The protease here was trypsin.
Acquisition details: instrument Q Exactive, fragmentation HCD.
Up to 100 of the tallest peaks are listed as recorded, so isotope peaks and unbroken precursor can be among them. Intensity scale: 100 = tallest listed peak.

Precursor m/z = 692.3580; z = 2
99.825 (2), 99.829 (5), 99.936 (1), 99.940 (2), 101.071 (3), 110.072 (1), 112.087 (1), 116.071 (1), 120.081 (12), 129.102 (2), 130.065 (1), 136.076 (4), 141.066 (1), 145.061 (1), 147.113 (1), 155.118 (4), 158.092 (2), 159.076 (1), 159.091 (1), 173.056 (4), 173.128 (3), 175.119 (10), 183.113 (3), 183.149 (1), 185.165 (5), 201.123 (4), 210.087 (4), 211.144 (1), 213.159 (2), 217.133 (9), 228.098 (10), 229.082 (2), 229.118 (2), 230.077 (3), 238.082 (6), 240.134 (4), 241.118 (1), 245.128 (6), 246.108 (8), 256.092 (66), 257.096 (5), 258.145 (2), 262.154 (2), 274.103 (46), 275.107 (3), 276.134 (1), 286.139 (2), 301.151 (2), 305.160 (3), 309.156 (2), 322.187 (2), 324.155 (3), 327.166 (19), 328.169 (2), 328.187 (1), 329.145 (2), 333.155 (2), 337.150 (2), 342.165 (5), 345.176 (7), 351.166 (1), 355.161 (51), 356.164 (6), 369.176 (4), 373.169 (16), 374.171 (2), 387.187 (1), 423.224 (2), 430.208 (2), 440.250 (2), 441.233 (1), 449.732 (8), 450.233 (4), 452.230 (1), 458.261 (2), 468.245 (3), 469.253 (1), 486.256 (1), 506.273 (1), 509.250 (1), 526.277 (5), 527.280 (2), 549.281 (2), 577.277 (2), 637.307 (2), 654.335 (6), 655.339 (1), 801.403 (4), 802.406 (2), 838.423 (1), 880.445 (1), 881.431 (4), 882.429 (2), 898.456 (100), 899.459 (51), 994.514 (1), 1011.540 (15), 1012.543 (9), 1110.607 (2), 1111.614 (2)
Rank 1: DGTVIPFQGFFR (99%)
PTMs: none; Monoisotopic mass: 1382.6983 Da; Backbone bonds with an ion: 9 of 11; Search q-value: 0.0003; Order not fixed by the main ion series: D1-G2, G9-F10
Labelled peaks:
imm Q: 101.071
imm R-NH3: 112.087
imm F: 120.081
internal-GT-H2O: 141.066
a2+: 145.061
y1-NH3+: 158.092
internal-GT: 159.076
b2+: 173.056
internal-TV-CO: 173.128
y1+: 175.119
internal-TV-H2O: 183.113
internal-IP-CO: 183.149
internal-VI-CO: 185.165
internal-TV: 201.123
internal-IP: 211.144
internal-VI: 213.159
internal-PF-CO: 217.133
internal-GTV-H2O: 240.134
internal-PF: 245.128
a3+: 246.108
b3-H2O+: 256.092
b3-H2O+ isotope: 257.096
internal-GTV: 258.145
b3+: 274.103
b3+ isotope: 275.107
internal-FQ: 276.134
y2-NH3+: 305.160
y2+: 322.187
internal-FQG: 333.155
a4+: 345.176
b4-H2O+: 355.161
b4-H2O+ isotope: 356.164
b4+: 373.169
b4+ isotope: 374.171
internal-PFQG: 430.208
y7++: 449.732
y7++ isotope: 450.233
y3-NH3+: 452.230
a5+: 458.261
b5-H2O+: 468.245
b5-H2O+ isotope: 469.253
b5+: 486.256
y8++: 506.273
y4-NH3+: 509.250
y4+: 526.277
y4+ isotope: 527.280
internal-PFQGF: 577.277
y5-NH3+: 637.307
y5+: 654.335
y5+ isotope: 655.339
y6+: 801.403
y6+ isotope: 802.406
y7-NH3+: 881.431
y7-NH3+ isotope: 882.429
y7+: 898.456
y7+ isotope: 899.459
y8-NH3+: 994.514
y8+: 1011.540
y8+ isotope: 1012.543
y9+: 1110.607
y9+ isotope: 1111.614